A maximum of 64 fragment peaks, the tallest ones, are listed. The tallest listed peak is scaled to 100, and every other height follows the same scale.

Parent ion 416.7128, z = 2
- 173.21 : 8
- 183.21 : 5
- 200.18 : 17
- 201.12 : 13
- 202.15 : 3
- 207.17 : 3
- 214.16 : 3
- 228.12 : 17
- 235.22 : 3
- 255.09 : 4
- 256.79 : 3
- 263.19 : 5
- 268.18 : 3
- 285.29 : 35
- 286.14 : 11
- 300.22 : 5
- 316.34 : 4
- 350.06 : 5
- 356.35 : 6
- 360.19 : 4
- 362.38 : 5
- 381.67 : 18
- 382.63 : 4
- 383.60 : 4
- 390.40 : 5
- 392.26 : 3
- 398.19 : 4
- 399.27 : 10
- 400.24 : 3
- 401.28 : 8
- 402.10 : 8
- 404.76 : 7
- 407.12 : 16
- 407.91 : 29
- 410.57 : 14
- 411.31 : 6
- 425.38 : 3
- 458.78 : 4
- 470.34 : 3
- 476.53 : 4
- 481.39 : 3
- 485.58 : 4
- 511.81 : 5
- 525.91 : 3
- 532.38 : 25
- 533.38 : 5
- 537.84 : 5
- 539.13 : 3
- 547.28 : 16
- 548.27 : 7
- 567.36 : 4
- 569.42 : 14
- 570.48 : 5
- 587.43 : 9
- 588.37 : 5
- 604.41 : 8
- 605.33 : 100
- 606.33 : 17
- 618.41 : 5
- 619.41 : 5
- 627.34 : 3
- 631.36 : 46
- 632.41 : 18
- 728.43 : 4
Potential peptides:
  NLGFDTR(+10.01), probability 90%
Mods: a heavy SILAC label on R7
Calculated monoisotopic mass: 831.4114 Da
Mass error: -0.5 ppm
From protein: ATP-dependent 6-phosphofructokinase, platelet type (Pfkp, Q9WUA3)
Protein positions: 294-300
Species: Mus musculus
Ions assigned:
- 605.33: y5
- 631.36: b6-NH3
- 285.29: b3
- 407.91: precursor-H2O²⁺
- 632.41: b6-NH3 isotope
- 200.18: a2
- 606.33: y5 isotope
- 228.12: b2
- 547.28: b5
- 401.28: y3

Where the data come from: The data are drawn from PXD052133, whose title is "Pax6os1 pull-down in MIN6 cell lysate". The origin of the sample is Mus musculus. Sample conditions: strain: MIN6; material: cell lysate; treatment: RNA pull-down; bait: Pax6os1 (heavy) mixed with Slc16a1 3' UTR control (light). Proteolytic enzyme: trypsin. Fragment spectra were generated by CID and measured on Orbitrap Fusion. Low-resolution MS/MS; allow 0.5 m/z on fragment masses.